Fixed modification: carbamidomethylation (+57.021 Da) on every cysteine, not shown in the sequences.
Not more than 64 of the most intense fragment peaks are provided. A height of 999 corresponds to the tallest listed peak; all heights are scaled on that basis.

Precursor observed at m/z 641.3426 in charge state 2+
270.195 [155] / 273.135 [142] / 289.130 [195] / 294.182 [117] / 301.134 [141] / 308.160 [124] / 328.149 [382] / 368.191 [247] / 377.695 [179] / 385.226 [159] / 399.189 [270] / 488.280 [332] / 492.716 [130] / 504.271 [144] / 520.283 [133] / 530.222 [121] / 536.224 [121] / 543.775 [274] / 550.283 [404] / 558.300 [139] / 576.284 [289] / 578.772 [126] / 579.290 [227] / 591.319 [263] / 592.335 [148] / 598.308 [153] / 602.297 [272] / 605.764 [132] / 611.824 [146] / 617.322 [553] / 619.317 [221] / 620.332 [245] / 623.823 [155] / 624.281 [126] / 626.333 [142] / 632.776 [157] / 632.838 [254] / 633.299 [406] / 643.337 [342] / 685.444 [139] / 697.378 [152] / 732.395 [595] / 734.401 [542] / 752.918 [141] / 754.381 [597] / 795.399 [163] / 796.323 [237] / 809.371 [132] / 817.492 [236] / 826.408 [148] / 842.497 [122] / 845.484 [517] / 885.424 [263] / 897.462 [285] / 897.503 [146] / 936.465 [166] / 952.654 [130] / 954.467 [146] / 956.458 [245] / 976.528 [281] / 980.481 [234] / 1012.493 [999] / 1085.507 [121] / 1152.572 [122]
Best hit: LRDYAILMMR
P(correct): 99%
Theoretical neutral mass: 1280.6733 Da; Error: -2.1 ppm; Matched intensity: 39%; Bonds covered: 7 of 9; Precursor neutral mass: 1280.671 Da; Order taken from the database: L1-R2, M9-R10
Peak labels:
270.195 [155] <b2> / 273.135 [142] <?> / 289.130 [195] <y2-NH3> / 294.182 [117] <?> / 301.134 [141] <?> / 308.160 [124] <?> / 328.149 [382] <?> / 368.191 [247] <b3-NH3> / 377.695 [179] <?> / 385.226 [159] <b3> / 399.189 [270] <?> / 488.280 [332] <?> / 492.716 [130] <?> / 504.271 [144] <?> / 520.283 [133] <?> / 530.222 [121] <?> / 536.224 [121] <?> / 543.775 [274] <?> / 550.283 [404] <y4> / 558.300 [139] <?> / 576.284 [289] <y9-NH3 2+> / 578.772 [126] <?> / 579.290 [227] <?> / 591.319 [263] <a5> / 592.335 [148] <?> / 598.308 [153] <?> / 602.297 [272] <b5-NH3> / 605.764 [132] <?> / 611.824 [146] <?> / 617.322 [553] <?> / 619.317 [221] <b5> / 620.332 [245] <?> / 623.823 [155] <?> / 624.281 [126] <?> / 626.333 [142] <?> / 632.776 [157] <?> / 632.838 [254] <parent-NH3 2+> / 633.299 [406] <?> / 643.337 [342] <?> / 685.444 [139] <?> / 697.378 [152] <?> / 732.395 [595] <b6> / 734.401 [542] <y6> / 752.918 [141] <?> / 754.381 [597] <?> / 795.399 [163] <?> / 796.323 [237] <?> / 809.371 [132] <?> / 817.492 [236] <a7> / 826.408 [148] <?> / 842.497 [122] <?> / 845.484 [517] <b7> / 885.424 [263] <?> / 897.462 [285] <y7> / 897.503 [146] <?> / 936.465 [166] <?> / 952.654 [130] <?> / 954.467 [146] <?> / 956.458 [245] <?> / 976.528 [281] <b8> / 980.481 [234] <?> / 1012.493 [999] <y8> / 1085.507 [121] <?> / 1152.572 [122] <?>

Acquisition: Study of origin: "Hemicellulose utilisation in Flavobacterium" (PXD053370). The sample analysed here came from Flavobacterium sp. F52. Sample conditions: strain: DSM2064 (UW101); material: whole cells; medium: minimal A medium with xyloglucan. The digesting enzyme was trypsin. The data come from Orbitrap Fusion.